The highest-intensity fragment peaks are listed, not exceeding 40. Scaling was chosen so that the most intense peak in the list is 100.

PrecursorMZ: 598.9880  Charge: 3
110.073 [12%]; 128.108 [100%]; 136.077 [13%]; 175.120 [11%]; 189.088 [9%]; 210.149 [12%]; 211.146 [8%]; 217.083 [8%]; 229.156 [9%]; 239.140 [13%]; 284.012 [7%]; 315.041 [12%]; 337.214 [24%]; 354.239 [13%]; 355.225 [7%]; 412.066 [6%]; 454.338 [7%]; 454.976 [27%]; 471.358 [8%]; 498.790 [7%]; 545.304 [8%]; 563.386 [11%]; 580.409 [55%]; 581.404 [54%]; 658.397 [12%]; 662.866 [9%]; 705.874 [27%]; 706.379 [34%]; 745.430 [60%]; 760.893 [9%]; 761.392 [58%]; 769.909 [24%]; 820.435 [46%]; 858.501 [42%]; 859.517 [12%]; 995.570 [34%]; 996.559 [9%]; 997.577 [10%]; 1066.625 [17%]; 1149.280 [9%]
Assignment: [Acetyl]-LTQSEQAHLSLELQR 0.99
Chemical formula: C76H127N23O27
Theoretical neutral mass: 1793.9272 Da
Precursor error: +8.3 ppm
Bond coverage: 10 of 14
Taxon: Homo sapiens
Measured neutral mass: 1793.942 Da
Order taken from the database: S4-Q6, E12-Q14
Assignments:
110.073	Imm-H
128.108	a1
175.120	y1
189.088	internal SE-CO
217.083	internal SE
229.156	a2
239.140	b2-H2O
545.304	y4
658.397	y5
705.874	y12++
706.379	y12++ isotope
745.430	y6
760.893	y13-H2O++
761.392	y13-NH3++
769.909	y13++
820.435	y14++
858.501	y7
995.570	y8
1066.625	y9

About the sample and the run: The sample was prepared from Homo sapiens. The peptides come from proteins digested with trypsin. Peptides were fragmented with HCD.